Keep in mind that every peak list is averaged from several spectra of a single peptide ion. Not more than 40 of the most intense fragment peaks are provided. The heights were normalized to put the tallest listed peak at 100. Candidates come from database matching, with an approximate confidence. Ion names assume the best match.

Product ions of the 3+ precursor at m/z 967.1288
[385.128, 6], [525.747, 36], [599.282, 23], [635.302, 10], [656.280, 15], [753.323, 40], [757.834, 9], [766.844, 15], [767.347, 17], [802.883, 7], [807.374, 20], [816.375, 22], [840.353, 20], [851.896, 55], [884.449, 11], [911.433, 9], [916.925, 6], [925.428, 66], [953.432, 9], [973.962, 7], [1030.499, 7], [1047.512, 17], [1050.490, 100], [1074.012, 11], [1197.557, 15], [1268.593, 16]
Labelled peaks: 385.128 -> internal-PGDD; 525.747 -> y9(2+); 599.282 -> y10(2+); 656.280 -> y5; 753.323 -> y6; 757.834 -> b15-H2O(2+); 766.844 -> b15(2+); 767.347 -> b15(2+)+i; 807.374 -> b16-H2O(2+); 816.375 -> b16(2+); 840.353 -> y7; 851.896 -> b17(2+); 884.449 -> b9; 925.428 -> b18(2+); 953.432 -> y8; 973.962 -> b19(2+); 1030.499 -> b20(2+); 1047.512 -> b10; 1050.490 -> y9; 1074.012 -> b21(2+); 1197.557 -> y10; 1268.593 -> y11
Match: FVLSSHAAAYPGDDTVAFPLSPSYC[+57.0215]AR
Match probability: 0.90
Other candidates: n/a
Elemental formula: C131H191N33O40S
Monoisotopic mass: 2898.3647 Da
Explained intensity: 94%

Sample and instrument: organism=Zea mays. Fragmented by CID.